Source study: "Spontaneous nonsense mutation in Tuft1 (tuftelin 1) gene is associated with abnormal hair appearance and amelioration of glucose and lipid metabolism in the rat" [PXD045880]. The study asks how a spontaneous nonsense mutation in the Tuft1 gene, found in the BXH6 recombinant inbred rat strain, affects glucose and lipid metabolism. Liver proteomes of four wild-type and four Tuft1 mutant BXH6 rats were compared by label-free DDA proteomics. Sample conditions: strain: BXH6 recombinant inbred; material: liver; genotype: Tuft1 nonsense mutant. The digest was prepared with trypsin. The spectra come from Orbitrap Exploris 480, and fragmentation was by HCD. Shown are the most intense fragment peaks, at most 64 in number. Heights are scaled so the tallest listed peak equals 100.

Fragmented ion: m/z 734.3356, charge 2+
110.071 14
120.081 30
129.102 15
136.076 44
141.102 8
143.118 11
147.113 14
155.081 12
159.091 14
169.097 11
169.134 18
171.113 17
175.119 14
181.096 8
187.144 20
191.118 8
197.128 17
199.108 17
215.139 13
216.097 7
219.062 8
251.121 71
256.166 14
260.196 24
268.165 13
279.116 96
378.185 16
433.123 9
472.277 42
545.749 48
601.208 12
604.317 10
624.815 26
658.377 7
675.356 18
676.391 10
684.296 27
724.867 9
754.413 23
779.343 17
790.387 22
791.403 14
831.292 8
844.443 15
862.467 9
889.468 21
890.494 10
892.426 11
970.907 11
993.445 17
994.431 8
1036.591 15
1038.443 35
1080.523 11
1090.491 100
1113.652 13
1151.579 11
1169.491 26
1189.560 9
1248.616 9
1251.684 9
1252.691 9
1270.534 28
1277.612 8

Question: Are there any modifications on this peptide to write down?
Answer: Yes, modified as follows: methylthio (MMTS) blocking on C5.

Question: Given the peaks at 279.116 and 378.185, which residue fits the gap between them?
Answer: A gap of 99.069 fits valine (V), residue mass 99.068.

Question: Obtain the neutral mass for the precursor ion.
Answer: Take the m/z, subtract 1.00728, multiply what remains by 2, and you get 1466.657 Da.

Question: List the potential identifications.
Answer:
1. MFVPC(+45.99)GESVPDLK [confident, 99%]

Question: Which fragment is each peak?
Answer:
147.11 → y(1)
260.20 → y(2)
472.28 → y(4)
658.38 → y(6)
844.44 → y(8)
993.45 → y(9)
1090.49 → y(10)
545.75 → y(10)(2+)
1189.56 → y(11)
279.12 → b(2)
378.19 → b(3)
129.10 → y(1)-18
251.12 → a(2)
433.12 → PC(+45.99)GE internal
120.08 → imm(F)